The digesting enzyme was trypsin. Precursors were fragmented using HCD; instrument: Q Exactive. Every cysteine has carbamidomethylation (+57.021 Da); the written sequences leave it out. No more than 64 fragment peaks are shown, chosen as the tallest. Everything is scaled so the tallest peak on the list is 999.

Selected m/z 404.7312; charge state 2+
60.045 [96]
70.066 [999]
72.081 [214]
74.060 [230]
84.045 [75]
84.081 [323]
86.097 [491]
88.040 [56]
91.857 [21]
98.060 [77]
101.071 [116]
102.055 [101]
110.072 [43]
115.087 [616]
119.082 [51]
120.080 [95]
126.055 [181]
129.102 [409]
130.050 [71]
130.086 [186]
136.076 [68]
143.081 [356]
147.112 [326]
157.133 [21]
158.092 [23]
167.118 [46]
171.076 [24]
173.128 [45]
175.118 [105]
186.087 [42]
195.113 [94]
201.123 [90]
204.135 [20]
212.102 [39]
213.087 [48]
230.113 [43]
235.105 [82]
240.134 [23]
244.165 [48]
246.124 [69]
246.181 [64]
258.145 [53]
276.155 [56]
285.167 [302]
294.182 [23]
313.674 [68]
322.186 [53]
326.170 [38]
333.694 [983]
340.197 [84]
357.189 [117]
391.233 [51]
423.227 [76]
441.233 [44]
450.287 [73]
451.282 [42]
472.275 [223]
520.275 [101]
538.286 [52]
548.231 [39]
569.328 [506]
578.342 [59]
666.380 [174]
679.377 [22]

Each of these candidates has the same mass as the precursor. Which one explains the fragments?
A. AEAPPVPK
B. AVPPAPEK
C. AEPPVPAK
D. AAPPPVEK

D

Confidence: 0.99
Assigned peaks:
imm. P	70.066
y6++	333.694
a2	115.087
y5	569.328
y1-H2O	129.102
b2	143.081
y1	147.112
imm. K-NH3	84.081
y5++	285.167
y4	472.275
imm. V	72.081
y1-NH3	130.086
y6	666.380
imm. E	102.055
int PPPVE	520.275
int PP	195.113
imm. E-H2O	84.045
y2	276.155
y2-H2O	258.145
int PPPV	391.233
int PP-CO	167.118
int PVE	326.170
int PPV	294.182
b3	240.134